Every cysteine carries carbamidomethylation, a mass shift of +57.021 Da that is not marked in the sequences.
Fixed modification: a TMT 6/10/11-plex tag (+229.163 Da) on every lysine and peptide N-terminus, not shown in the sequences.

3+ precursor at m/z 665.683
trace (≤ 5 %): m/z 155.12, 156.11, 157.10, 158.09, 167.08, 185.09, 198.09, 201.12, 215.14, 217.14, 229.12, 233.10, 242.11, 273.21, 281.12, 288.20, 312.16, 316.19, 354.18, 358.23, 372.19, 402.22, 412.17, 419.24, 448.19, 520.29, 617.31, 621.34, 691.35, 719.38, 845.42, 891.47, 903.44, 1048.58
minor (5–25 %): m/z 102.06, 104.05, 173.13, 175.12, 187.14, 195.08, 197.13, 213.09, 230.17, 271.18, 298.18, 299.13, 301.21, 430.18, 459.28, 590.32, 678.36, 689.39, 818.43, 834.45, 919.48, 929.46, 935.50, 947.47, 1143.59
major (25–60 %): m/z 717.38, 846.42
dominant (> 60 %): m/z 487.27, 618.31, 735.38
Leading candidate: AGEMVETLTVGGTTMIR
How sure: very high, 99%
Mods: only the fixed ones | Explained intensity: 87% | Backbone bonds with an ion: 16 of 16 | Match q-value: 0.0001 | Source protein: Fatty acid-binding protein 10-A, liver basic (fabp10a, Q9I8L5) | Residues: 105-121 | Organism: Danio rerio | Stretches of unproven order: none
Fragment matches: b4 (618.31), b3 (487.27), y7 (735.38), b5 (717.38), b6 (846.42), b7-H2O (929.46), y9 (935.50), y1 (175.12), y8 (834.45), b7 (947.47), a5 (689.39), a4 (590.32), internal-TL-CO (187.14), y6 (678.36), internal-TV-CO (173.13), imm(E) (102.06), a6 (818.43), a3 (459.28), y2-NH3 (271.18), cleaved tag (230.17), internal-TLT-H2O (298.18), b1 (301.21), imm(M) (104.05), b9-H2O (1143.59), internal-TL-H2O (197.13), a7 (919.48), y4 (520.29), y1-NH3 (158.09), b2 (358.23), internal-TL (215.14), a1 (273.21), y3 (419.24), y5 (621.34), y2 (288.20), internal-TM (233.10), internal-VG (157.10), y3-NH3 (402.22), internal-TV (201.12), internal-VE (229.12), y10 (1048.58), internal-TLT (316.19)

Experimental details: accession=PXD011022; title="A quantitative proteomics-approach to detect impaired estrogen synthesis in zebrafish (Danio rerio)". In terms of species, the sample is from Danio rerio. Experimental condition: material: liver; time: 21 days exposure. The protease here was trypsin. Instrument for these spectra: Q Exactive.